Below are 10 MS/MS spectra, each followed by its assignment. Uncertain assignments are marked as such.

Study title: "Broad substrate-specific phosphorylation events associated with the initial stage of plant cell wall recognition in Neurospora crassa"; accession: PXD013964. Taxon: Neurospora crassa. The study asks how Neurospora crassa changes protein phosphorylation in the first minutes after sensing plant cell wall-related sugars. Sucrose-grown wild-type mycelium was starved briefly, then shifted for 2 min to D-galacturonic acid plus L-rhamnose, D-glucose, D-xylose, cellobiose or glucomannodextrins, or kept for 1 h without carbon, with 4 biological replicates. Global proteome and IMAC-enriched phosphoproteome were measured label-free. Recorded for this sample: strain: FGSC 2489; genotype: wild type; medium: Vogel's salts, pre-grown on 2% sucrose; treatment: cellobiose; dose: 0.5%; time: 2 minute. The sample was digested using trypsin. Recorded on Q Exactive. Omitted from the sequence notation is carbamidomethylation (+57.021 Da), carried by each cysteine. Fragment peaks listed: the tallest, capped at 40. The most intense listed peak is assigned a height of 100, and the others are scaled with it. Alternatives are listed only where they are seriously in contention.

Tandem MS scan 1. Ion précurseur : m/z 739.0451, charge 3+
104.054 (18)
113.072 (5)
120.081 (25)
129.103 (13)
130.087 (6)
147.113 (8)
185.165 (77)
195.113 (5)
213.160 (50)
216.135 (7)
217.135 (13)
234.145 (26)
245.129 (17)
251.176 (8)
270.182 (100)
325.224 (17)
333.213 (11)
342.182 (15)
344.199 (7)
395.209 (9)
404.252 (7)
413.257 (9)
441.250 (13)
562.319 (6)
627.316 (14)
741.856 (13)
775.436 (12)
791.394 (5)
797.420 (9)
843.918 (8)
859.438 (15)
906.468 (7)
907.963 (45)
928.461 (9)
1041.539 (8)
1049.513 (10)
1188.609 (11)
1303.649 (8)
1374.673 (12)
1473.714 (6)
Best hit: unknown

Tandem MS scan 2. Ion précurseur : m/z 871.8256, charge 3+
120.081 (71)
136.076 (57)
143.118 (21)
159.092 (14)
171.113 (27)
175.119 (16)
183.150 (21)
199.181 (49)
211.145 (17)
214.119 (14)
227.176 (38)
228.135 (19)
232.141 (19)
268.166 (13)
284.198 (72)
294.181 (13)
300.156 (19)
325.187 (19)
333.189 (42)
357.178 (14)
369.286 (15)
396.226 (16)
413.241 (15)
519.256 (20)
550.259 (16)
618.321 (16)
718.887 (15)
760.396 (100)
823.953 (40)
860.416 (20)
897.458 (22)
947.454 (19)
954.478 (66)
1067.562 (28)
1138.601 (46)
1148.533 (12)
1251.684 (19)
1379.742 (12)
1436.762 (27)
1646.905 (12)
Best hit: ILGLEGAVVNPLGGAIALGHPLGSSGSR with an M+1 precursor 0.85
Labelled peaks:
LG-CO internal: 143.118
LG internal: 171.113
y1: 175.119
PL-CO internal: 183.150
a2: 199.181
PL internal: 211.145
VN internal: 214.119
b2: 227.176
GAV internal: 228.135
PLG internal: 268.166
b3: 284.198
GLE internal: 300.156
NPL internal: 325.187
GLEG internal: 357.178
PLGGA internal: 396.226
LGLE internal: 413.241
y6: 550.259
y16²⁺: 718.887
y8: 760.396
y18²⁺: 823.953
y9: 897.458
y10: 954.478
y11: 1067.562
y12: 1138.601
y13: 1251.684
y15: 1379.742
y16: 1436.762
y18: 1646.905

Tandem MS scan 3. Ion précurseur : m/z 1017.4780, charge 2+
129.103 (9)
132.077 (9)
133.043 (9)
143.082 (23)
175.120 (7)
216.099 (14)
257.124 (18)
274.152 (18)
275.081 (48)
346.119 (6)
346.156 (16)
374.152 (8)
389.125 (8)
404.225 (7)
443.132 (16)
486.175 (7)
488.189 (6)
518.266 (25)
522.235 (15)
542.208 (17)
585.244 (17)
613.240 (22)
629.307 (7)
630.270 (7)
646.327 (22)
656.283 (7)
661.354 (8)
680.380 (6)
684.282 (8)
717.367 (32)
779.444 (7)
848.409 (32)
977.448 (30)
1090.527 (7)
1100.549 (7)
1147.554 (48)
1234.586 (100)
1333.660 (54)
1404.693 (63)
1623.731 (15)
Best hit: AANCGGVAVSGLEMAQNSQR(me) 0.50
Labelled peaks:
immonium C(cam): 133.043
b2: 143.082
SQ internal: 216.099
b3: 257.124
NC internal: 275.081
ANC internal: 346.119
CGGV internal: 374.152
NCGG internal: 389.125
y3: 404.225
y4: 518.266
b7-NH3: 613.240
y5-NH3: 629.307
b7: 630.270
y5: 646.327
b8-NH3: 684.282
y6: 717.367
y7: 848.409
y8: 977.448
y9: 1090.527
y10: 1147.554
y11: 1234.586
y12: 1333.660
y13: 1404.693

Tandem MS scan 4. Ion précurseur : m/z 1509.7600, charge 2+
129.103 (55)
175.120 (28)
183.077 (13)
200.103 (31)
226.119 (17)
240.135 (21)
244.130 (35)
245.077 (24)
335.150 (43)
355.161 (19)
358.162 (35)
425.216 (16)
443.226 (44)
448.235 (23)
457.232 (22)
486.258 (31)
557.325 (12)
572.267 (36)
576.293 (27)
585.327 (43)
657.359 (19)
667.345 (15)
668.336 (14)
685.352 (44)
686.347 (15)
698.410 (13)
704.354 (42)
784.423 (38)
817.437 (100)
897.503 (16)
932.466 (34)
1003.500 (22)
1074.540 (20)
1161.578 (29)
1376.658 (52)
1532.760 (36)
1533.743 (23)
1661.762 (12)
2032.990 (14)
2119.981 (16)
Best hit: AQKDELVLSGNSLEGVSQSAADIQQICR with an M+2 precursor 0.99
Labelled peaks:
y1: 175.120
b2-NH3: 183.077
b2: 200.103
KD internal: 244.130
DE internal: 245.077
y2: 335.150
DEL internal: 358.162
b4-H2O: 425.216
b4: 443.226
y3: 448.235
DELV internal: 457.232
KDEL internal: 486.258
b5: 572.267
y4: 576.293
a6: 657.359
b6-H2O: 667.345
b6-NH3: 668.336
b6: 685.352
y5: 704.354
b7: 784.423
y6: 817.437
b8: 897.503
y7: 932.466
y8: 1003.500
y9: 1074.540
y10: 1161.578
y12: 1376.658
y14: 1532.760
y19: 2032.990

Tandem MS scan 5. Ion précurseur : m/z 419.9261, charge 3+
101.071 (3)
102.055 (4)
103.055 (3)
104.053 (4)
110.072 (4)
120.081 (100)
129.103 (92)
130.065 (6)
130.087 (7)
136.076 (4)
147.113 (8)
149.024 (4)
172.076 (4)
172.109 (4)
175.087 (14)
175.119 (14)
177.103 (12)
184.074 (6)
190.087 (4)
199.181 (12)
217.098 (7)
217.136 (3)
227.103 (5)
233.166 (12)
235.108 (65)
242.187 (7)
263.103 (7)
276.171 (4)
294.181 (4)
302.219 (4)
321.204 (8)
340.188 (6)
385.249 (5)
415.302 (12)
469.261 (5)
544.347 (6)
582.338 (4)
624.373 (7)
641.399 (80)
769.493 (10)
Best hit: DFLLKPELLR(me) 0.40; else DFLLKPE(me)LLR 0.35
The fragments leave the site open.
Labelled peaks (top candidate):
immonium E: 102.055
immonium F: 120.081
y1-NH3: 172.109
PE internal: 227.103
a2: 235.108
LK internal: 242.187
b2: 263.103
y2: 302.219
y5²⁺: 321.204
PEL internal: 340.188
y6²⁺: 385.249
y3: 415.302
y4: 544.347
y5-NH3: 624.373
y5: 641.399
y6: 769.493

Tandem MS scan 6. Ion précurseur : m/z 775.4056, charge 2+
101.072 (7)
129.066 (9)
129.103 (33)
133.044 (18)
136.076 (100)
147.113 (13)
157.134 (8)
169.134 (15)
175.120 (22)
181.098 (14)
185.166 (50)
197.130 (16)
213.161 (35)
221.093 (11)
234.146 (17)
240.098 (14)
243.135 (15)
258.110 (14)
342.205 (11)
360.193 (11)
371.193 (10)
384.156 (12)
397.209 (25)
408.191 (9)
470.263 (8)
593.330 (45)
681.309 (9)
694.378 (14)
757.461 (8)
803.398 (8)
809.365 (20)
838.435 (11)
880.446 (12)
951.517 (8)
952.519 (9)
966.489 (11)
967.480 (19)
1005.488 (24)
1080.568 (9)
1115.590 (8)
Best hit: VLEQLSGQ(deam)TPVYSK 0.98
Labelled peaks:
immonium Q: 101.072
y1-H2O: 129.103
immonium Y: 136.076
y1: 147.113
PV-CO internal: 169.134
a2: 185.166
PV internal: 197.130
b2: 213.161
y2: 234.146
EQ-H2O internal: 240.098
LE internal: 243.135
EQ internal: 258.110
b3: 342.205
PVY internal: 360.193
LEQ internal: 371.193
y3: 397.209
b4: 470.263
y5: 593.330
y6: 694.378
b8-H2O: 838.435
y8: 880.446
y9: 967.480
y10: 1080.568

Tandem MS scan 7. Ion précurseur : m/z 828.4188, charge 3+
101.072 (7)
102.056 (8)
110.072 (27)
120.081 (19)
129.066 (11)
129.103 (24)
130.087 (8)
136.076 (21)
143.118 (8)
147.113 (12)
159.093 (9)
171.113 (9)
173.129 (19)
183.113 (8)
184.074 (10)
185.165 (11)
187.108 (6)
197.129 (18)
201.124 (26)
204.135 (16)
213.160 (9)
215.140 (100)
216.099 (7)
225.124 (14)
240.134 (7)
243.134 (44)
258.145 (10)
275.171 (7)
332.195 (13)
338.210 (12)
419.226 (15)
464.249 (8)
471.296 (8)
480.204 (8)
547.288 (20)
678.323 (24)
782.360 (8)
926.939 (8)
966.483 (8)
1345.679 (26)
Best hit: EILSGIQGMAHPGEVTAIMGASGAGK with an M+1 precursor 0.90
Labelled peaks:
immonium Q: 101.072
a1: 102.056
immonium H: 110.072
GA internal: 129.066
y1-H2O: 129.103
y1-NH3: 130.087
GI-CO internal: 143.118
y1: 147.113
GI internal: 171.113
LS-CO internal: 173.129
LS-H2O internal: 183.113
y2-NH3: 187.108
LS internal: 201.124
y2: 204.135
a2: 215.140
GAS internal: 216.099
b2-H2O: 225.124
b2: 243.134
y3-NH3: 258.145
y3: 275.171
y4: 332.195
b3-H2O: 338.210
y5: 419.226
y7: 547.288
y8: 678.323
y20-NH3²⁺: 926.939
y15: 1345.679

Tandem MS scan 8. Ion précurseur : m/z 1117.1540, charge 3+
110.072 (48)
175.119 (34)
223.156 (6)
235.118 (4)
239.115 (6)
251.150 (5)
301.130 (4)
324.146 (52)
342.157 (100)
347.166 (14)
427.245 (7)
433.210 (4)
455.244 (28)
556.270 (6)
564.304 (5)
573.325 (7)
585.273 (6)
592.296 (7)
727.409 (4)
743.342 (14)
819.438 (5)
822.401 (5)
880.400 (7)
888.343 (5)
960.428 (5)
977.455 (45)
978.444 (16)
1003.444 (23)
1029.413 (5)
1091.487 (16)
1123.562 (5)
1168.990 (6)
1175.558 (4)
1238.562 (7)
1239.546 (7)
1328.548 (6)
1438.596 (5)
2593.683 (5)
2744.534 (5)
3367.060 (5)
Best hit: GFHIHTFGDNTN(deam)GCTSAGPHFNPHGTTHGDR with an M+2 precursor 0.80; else GFHIHTFGDN(deam)TNGCTSAGPHFNPHGTTHGDR with an M+2 precursor 0.05
Labelled peaks (top candidate):
immonium H: 110.072
y1: 175.119
HI-CO internal: 223.156
PH internal: 235.118
HT internal: 239.115
HI internal: 251.150
b3-H2O: 324.146
b3: 342.157
y3: 347.166
a4: 427.245
b4: 455.244
a5: 564.304
y5: 585.273
b5: 592.296
y7: 743.342
b7-H2O: 822.401
y8: 880.400
y9-NH3: 960.428
y9: 977.455
y19²⁺: 1003.444
y10: 1091.487
y11: 1238.562
y27-NH3²⁺: 1438.596

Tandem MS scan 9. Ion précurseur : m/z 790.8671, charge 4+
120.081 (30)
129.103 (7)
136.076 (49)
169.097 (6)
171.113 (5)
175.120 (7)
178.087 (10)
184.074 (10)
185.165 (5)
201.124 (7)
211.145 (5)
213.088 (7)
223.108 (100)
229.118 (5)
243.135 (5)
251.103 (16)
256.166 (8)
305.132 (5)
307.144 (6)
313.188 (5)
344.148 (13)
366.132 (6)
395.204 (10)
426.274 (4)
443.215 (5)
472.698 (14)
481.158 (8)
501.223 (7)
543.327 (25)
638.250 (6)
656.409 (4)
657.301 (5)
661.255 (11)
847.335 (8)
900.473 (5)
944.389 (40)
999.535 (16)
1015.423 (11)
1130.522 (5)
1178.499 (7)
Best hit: SYDDIVLDDTKDVLIEFYAPWCGHCK with an M+1 precursor 0.90
Labelled peaks:
immonium F: 120.081
y1-H2O: 129.103
immonium Y: 136.076
AP internal: 169.097
DI-CO internal: 201.124
a2: 223.108
DI internal: 229.118
IE internal: 243.135
b2: 251.103
y2: 307.144
DDI internal: 344.148
b3: 366.132
DDIV internal: 443.215
y7²⁺: 472.698
b4: 481.158
y4: 501.223
PWCGH internal: 638.250
y5: 661.255
y6: 847.335
y7: 944.389
y8: 1015.423
y9: 1178.499

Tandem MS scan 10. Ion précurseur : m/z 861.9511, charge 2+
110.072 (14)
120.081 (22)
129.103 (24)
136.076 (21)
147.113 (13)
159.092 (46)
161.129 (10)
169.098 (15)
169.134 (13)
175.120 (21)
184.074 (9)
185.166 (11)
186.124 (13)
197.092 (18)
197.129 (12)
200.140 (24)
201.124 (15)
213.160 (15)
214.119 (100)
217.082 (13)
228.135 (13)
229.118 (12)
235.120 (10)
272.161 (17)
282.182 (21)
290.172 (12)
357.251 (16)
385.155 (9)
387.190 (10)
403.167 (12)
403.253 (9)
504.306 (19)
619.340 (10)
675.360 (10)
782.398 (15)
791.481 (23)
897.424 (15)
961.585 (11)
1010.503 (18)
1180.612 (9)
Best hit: VNIDTGLIDYDTLE(me)K 0.90
Labelled peaks:
y1-H2O: 129.103
immonium Y: 136.076
y1: 147.113
a2: 186.124
b2-NH3: 197.092
NI-CO internal: 200.140
ID-CO internal: 201.124
b2: 214.119
DT internal: 217.082
NI internal: 228.135
ID internal: 229.118
y2-H2O: 272.161
y2: 290.172
IDTG internal: 387.190
y3: 403.253
y4: 504.306
y5: 619.340
y6: 782.398
y7: 897.424
y8: 1010.503
y10: 1180.612